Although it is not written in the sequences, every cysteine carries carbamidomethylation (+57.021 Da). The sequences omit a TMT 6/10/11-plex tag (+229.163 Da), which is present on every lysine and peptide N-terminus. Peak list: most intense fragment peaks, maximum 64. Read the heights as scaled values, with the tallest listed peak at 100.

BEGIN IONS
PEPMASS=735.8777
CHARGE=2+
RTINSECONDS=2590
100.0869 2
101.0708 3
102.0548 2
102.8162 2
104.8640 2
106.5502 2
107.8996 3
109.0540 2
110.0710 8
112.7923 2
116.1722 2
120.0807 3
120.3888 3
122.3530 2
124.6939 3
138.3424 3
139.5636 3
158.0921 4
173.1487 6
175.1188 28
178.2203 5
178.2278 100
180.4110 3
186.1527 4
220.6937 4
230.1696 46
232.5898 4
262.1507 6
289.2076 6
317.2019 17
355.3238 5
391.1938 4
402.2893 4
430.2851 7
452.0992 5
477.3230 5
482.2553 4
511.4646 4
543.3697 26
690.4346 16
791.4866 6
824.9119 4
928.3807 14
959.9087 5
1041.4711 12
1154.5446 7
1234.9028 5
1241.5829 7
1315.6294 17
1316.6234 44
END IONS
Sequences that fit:
1. SLLFTCESER	0.99
Modifications: only the fixed ones
Elemental formula: C60[13C]4H104N15[15N]O21S
Monoisotopic mass: 1469.7387 Da
Precursor mass error: +1.4 ppm
Intensity explained: 42%
Bonds covered: 7 of 9
Species: Rattus norvegicus
Precursor neutral mass: 1469.741 Da
Order not fixed by the main ion series: C6-E7, S8-E9
Fragment assignments: 102.05 [imm(E)] | 120.08 [imm(F)] | 158.09 [y1-NH3] | 175.12 [y1] | 230.17 [cleaved tag] | 289.21 [a1] | 317.20 [b1] | 391.19 [y3] | 402.29 [a2] | 430.29 [b2] | 543.37 [b3] | 690.43 [b4] | 791.49 [b5] | 928.38 [y7] | 1041.47 [y8] | 1154.54 [y9]

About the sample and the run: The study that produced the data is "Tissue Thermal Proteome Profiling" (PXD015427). The sample was taken from Rattus norvegicus. Peptides were produced with trypsin as the protease. The fragmentation method was HCD, and the measurements were made on Q Exactive.